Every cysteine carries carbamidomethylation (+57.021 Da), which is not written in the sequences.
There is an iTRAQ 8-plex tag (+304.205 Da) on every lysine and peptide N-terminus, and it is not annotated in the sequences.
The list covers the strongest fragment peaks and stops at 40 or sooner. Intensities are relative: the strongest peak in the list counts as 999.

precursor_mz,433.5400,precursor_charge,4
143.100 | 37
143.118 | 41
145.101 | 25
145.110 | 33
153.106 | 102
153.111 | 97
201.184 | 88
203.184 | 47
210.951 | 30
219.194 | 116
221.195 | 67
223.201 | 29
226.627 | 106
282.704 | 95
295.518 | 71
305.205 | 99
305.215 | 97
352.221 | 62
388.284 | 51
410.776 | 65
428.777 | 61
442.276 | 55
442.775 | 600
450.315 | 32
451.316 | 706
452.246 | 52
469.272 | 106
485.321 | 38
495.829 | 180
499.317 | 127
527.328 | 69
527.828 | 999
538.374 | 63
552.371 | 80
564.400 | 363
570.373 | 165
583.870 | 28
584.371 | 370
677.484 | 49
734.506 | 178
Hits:
1. M(ox)KLGLLK, probability 99%
PTMs: oxidation on M1 | Formula: C58[13C]21H143N18[15N]3O18S | Monoisotopic mass: 1730.1256 Da | Matched intensity: 64% | Bond coverage: 6 of 6 | Measured neutral mass: 1730.131 Da
Assignments:
m/z 451.316: y1
m/z 564.400: y2
m/z 282.704: y2++
m/z 677.484: y3
m/z 734.506: y4
m/z 452.246: b1
m/z 442.775: b2++
m/z 499.317: b3++
m/z 527.828: b4++
m/z 584.371: b5++
m/z 305.215: tag ion

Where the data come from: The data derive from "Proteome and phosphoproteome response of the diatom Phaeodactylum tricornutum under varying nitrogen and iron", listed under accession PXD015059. organism=Phaeodactylum tricornutum. Sample details: material: cells; fraction: fraction 1. The instrument used was LTQ Orbitrap Velos.